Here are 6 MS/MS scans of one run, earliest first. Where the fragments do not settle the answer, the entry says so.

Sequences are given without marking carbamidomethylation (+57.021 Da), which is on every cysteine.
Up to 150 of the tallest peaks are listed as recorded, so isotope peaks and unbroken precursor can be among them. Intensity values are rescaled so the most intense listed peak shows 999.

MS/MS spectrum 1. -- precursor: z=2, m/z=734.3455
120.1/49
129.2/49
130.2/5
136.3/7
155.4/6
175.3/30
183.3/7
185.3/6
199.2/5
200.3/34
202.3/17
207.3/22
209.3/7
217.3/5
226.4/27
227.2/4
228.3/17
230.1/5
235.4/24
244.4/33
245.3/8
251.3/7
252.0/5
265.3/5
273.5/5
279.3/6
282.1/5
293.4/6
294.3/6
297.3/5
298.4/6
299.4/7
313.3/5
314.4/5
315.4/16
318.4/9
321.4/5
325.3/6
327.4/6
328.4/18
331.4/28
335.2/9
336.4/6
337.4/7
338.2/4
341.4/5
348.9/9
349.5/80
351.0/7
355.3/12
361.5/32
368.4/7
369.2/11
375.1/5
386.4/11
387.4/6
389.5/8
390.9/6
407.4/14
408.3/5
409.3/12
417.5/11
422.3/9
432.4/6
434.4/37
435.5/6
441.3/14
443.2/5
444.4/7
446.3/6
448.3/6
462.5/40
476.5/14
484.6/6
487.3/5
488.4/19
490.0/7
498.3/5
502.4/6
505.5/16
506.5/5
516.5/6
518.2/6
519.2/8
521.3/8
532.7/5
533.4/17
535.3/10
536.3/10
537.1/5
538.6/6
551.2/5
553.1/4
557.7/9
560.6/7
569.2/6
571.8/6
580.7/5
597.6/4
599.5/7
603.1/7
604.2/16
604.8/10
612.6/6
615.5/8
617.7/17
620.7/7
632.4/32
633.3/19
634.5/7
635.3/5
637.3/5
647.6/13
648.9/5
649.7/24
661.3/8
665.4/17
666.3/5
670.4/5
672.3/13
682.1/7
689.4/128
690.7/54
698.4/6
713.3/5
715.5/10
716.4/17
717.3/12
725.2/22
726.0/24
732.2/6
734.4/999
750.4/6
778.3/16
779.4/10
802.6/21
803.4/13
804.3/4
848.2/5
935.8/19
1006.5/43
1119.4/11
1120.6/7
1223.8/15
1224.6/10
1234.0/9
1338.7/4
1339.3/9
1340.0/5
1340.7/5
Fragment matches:
mz,ion
175.3,y1 +R
335.2,y2 +C
448.3,y3 +I
535.3,y4 +S
632.4,y5 +P
689.4,y6 +G
802.6,y7 +I
1223.8,y10 +YEE
1338.7,y11 +D
244.4,b2 +KD
407.4,b3 +Y
536.3,b4 +E
665.4,b5 +E
778.3,b6 +I
226.4,b2-H2O
389.5,b3-H2O
725.2,precursor-H2O(2+)
136.3,imm(Y)
408.3,b3+i
666.3,b5+i
779.4,b6+i
803.4,y7+i
Match: KDYEEIGPSICR at M+1 (85%)

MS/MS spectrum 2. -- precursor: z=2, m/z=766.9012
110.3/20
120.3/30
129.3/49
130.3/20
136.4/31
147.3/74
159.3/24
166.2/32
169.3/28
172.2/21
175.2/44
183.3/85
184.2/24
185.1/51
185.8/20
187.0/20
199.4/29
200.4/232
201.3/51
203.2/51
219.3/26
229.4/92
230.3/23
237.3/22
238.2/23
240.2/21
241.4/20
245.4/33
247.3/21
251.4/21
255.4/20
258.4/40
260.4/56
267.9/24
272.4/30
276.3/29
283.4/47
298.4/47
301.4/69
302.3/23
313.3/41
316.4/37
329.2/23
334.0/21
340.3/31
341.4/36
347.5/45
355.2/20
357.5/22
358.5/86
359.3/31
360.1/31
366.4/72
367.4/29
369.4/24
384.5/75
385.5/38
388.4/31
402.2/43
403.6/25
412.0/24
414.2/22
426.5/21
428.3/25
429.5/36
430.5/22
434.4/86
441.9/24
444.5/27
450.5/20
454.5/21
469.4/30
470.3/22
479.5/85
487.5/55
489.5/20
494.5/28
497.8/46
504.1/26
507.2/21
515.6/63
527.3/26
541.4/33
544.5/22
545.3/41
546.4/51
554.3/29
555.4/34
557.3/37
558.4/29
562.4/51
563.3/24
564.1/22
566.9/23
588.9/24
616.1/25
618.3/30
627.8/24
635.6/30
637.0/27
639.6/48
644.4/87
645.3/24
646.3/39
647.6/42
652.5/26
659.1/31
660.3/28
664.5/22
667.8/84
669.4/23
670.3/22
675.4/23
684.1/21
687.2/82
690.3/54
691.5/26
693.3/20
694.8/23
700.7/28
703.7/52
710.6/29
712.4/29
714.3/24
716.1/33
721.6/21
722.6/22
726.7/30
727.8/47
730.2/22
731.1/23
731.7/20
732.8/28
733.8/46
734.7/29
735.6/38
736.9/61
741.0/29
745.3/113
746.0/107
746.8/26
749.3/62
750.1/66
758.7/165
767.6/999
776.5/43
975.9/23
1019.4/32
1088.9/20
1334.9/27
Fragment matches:
mz,ion
147.3,y1 +K
276.3,y2 +E
347.5,y3 +A
434.4,y4 +S
562.4,y5 +Q
667.8,y12(2+)
200.4,b2 +AQ
301.4,b3 +T
402.2,b4 +T
515.6,b5 +L
129.3,y1-H2O
183.3,b2-NH3
283.4,b3-H2O
384.5,b4-H2O
555.4,b6-NH3
172.2,a2
487.5,a5
563.3,y5+i
Match: AQTTLGDLK(+43.01)QSAEK (90%)

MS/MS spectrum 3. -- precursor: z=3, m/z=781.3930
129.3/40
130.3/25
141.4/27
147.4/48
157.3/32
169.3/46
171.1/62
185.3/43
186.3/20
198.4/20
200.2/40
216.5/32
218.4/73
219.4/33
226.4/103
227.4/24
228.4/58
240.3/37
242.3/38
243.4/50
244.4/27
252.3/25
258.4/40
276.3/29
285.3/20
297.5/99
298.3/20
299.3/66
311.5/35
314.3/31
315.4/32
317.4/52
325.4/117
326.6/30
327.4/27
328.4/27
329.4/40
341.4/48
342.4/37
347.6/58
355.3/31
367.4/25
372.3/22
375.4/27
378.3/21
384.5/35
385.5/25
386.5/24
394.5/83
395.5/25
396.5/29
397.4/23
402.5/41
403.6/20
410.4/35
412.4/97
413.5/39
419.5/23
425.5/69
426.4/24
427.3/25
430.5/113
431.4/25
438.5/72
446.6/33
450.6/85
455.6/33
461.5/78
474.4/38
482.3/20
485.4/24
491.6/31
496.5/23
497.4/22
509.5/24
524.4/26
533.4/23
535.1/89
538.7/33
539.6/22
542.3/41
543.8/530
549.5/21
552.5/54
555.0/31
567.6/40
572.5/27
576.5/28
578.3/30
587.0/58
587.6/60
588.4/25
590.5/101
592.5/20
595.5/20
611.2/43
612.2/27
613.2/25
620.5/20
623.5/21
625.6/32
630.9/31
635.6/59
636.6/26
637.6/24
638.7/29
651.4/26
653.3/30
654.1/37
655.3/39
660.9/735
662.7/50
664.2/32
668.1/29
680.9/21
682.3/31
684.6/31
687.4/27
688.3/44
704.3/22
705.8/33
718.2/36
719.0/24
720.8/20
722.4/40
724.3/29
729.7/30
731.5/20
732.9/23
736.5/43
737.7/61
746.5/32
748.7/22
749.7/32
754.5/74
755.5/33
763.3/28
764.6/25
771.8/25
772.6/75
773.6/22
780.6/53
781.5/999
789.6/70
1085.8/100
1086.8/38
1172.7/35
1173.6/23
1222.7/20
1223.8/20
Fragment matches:
mz,ion
147.4,y1 +K
218.4,y2 +A
461.5,y4 +NE
590.5,y5 +E
789.6,y7 +QA
1085.8,y10 +PAQ
1172.7,y11 +S
171.1,b2 +LG
258.4,b3 +S
430.5,b5 +TA
754.5,b8 +PQV
772.6,y7-NH3
412.4,b5-H2O
431.4,b5+i
755.5,b8+i
773.6,y7-NH3+i
1086.8,y10+i
1173.6,y11+i
Match: LGSTAPQVLNTSSPAQQAENEAK at M+1 (80%)

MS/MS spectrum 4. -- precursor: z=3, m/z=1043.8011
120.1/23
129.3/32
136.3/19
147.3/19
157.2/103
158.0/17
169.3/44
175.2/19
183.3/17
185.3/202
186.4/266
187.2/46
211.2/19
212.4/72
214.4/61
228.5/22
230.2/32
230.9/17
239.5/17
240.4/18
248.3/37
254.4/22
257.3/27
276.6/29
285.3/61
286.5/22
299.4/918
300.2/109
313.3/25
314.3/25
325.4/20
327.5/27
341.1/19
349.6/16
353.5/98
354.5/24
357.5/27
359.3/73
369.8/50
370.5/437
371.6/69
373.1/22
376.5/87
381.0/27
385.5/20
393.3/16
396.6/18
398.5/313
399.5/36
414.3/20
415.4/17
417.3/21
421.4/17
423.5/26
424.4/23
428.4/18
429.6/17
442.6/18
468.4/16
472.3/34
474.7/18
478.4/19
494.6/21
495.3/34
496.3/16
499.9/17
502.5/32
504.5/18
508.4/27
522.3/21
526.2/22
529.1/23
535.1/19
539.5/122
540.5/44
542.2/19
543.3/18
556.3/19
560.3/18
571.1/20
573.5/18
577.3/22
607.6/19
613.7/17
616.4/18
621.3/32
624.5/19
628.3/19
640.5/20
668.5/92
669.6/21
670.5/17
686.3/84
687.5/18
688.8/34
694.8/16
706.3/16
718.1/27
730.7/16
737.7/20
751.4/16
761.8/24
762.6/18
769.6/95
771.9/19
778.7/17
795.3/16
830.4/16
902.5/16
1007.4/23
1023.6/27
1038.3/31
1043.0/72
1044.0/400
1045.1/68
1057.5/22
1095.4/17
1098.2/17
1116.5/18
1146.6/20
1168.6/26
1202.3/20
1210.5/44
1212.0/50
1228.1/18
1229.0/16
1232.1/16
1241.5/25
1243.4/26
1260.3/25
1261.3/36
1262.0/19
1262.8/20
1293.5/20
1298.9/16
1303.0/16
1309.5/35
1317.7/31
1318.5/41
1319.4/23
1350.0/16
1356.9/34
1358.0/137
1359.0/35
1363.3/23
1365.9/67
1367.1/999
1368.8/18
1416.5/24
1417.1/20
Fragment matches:
mz,ion
248.3,y2 +TK
376.5,y3 +Q
539.5,y4 +Y
668.5,y5 +E
769.6,y6 +T
185.3,b2 +IA
299.4,b3 +N
398.5,b4 +V
129.3,y1-H2O
157.2,a2
370.5,a4
1358.0,y11 or y22-NH3(2+)
399.5,b4+i
540.5,y4+i
669.6,y5+i
Match: IANVPNTEEDEHFCDFVDNLTEYQTK at M+1 (90%)

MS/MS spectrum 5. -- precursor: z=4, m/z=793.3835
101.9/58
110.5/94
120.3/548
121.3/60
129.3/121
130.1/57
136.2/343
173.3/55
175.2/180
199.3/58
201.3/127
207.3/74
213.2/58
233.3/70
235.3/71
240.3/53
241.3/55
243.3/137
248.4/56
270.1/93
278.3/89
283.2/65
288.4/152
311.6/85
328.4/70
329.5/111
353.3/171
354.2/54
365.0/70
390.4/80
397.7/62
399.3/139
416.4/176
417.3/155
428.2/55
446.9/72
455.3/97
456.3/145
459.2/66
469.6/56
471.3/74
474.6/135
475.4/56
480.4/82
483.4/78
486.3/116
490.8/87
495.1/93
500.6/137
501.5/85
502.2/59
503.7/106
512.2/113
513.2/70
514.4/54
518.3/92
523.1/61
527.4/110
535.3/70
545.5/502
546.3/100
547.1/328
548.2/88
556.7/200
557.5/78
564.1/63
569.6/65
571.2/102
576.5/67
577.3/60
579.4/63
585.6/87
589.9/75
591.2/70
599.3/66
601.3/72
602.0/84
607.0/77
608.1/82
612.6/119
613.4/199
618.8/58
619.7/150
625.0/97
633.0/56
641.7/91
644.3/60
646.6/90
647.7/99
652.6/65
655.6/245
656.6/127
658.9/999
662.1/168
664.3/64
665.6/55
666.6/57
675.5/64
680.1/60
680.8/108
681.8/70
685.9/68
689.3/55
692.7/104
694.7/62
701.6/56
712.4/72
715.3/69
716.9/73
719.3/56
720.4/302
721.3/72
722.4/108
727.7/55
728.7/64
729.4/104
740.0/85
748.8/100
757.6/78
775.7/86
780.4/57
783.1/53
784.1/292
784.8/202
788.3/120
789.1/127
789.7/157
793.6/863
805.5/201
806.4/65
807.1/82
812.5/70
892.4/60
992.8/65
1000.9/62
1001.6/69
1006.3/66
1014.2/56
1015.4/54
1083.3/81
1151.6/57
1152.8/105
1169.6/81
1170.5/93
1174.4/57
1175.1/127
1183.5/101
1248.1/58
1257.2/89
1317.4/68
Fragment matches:
mz,ion
175.2,y1 +R
288.4,y2 +L
416.4,y3 +Q
545.5,y4 +E
805.5,y6 +FL
1169.6,y9 +YNS
585.6,y9(2+)
658.9,y10(2+) +F
173.3,b2 +GN(+0.98)
720.4,b13(2+)
547.1,b15(3+) +QA
1001.6,b18(2+) +ESF
1083.3,b19(2+) +Y
1257.2,b22(2+) +NSF
527.4,y4-H2O
283.2,b3-H2O
399.3,b7(2+) or y3-NH3
789.1,precursor-H2O(4+)
120.3,imm(F)
136.2,imm(Y)
806.4,y6+i
Match: GN(+0.98)KPDFHLAMPTEQAESFYNSFLEQLR (45%) or GNKPDFHLAMPTEQAESFYNSFLEQLR at M+1 (40%) or GNKPDFHLAMPTEQ(+0.98)AESFYNSFLEQLR (5%)

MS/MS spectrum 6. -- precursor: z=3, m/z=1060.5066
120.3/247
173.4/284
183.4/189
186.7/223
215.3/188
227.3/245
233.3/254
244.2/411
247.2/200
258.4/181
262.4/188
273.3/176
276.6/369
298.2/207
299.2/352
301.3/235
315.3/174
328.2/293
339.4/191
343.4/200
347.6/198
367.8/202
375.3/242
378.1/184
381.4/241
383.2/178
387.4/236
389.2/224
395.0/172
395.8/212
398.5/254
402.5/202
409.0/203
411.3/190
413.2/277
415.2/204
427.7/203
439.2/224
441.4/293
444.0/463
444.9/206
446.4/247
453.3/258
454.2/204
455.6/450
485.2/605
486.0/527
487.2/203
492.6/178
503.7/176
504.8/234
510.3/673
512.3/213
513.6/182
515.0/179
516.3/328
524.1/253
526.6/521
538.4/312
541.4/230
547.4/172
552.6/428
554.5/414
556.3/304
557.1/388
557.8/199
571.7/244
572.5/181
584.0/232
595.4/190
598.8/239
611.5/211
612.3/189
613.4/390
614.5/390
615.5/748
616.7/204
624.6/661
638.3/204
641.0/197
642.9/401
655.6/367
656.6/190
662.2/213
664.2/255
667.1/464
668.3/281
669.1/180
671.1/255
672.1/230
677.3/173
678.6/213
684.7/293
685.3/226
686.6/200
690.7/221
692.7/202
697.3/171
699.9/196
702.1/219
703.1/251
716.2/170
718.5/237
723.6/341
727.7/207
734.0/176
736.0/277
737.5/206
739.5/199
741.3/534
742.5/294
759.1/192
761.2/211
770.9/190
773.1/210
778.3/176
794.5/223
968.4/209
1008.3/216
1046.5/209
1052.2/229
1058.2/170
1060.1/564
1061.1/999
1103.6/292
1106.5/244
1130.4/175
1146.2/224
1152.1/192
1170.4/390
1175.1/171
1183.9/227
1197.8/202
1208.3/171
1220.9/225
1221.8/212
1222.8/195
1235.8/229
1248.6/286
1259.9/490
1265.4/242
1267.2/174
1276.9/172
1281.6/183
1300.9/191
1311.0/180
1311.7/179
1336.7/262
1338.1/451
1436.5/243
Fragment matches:
mz,ion
510.3,y4
624.6,y5 +N
737.5,y6 +L
794.5,y7 +G
1336.7,y12
1276.9,y22(2+)
298.2,b3 +APE
526.6,b5 +EV
1311.0,b12
120.3,imm(F)
Match: APEEVTELVLDNCLCVNGEIEGLNDTFK at M+1 (45%) or APEEVTELVLDNCLCVN(+0.98)GEIEGLNDTFK (10%)
A deamidated peptide is hard to tell from a heavier isotope of the unmodified one.

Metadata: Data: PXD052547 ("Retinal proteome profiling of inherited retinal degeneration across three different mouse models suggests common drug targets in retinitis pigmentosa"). Sample species: Mus musculus. Sample conditions: material: retina; genotype: RhoP23H/WT heterozygous; health: retinitis pigmentosa model (autosomal dominant). Protease used: trypsin. Fragmentation: HCD; instrument: Orbitrap Fusion Lumos. Fragment m/z values are accurate only to about 0.5.